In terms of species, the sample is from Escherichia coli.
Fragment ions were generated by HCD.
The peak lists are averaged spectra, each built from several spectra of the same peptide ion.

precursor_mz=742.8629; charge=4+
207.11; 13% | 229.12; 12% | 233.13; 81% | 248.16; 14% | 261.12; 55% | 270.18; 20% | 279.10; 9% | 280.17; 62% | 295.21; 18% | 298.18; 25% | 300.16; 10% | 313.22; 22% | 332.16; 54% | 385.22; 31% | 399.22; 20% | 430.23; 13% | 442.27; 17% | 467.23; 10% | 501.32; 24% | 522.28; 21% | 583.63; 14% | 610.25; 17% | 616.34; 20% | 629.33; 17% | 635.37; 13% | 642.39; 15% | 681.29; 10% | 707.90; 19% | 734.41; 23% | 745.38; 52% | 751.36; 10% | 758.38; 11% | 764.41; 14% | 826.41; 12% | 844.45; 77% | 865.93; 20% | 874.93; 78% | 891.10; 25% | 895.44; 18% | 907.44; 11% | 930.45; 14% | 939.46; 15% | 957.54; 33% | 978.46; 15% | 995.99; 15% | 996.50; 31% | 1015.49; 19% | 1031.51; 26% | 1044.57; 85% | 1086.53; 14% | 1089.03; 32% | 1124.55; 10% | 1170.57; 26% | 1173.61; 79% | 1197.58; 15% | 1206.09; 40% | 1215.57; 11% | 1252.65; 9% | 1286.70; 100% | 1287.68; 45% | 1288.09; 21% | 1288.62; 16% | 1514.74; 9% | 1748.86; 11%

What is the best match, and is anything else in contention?
PSLPYAYDALEPHFDKQTMEIHHTK
How sure: 0.99

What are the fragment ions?
ion	m/z
y2	248.16
a3	270.18
b3-H2O	280.17
b3	298.18
int(DAL)	300.16
int(PYA)	332.16
y3	385.22
y4	522.28
y14+++	583.63
int(PYAYD)	610.25
b6	629.33
y5	635.37
int(PYAYDA)	681.29
y6	764.41
y13++	826.41
y14-H2O++	865.93
y14++	874.93
y22+++	891.10
y7	895.44
b8	907.44
y15-H2O++	930.45
y15++	939.46
b9	978.46
y16++	995.99
y8	996.50
y17++	1031.51
y18++	1089.03
y9	1124.55
y19++	1170.57
y20-NH3++	1197.58
y20++	1206.09
b21-NH3++	1215.57
y10	1252.65
y12	1514.74
y14	1748.86

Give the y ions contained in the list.
y2, y3, y4, y5, y6, y7, y8, y9, y10, y12, y13, y14, y15, y16, y17, y18, y19, y20 and y22.

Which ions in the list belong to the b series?
b3, b6, b8 and b9.

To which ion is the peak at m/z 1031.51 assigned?
m/z 1031.51 is assigned as y17++, that is, the last 17 residues (ALEPHFDKQTMEIHHTK), charge 2+.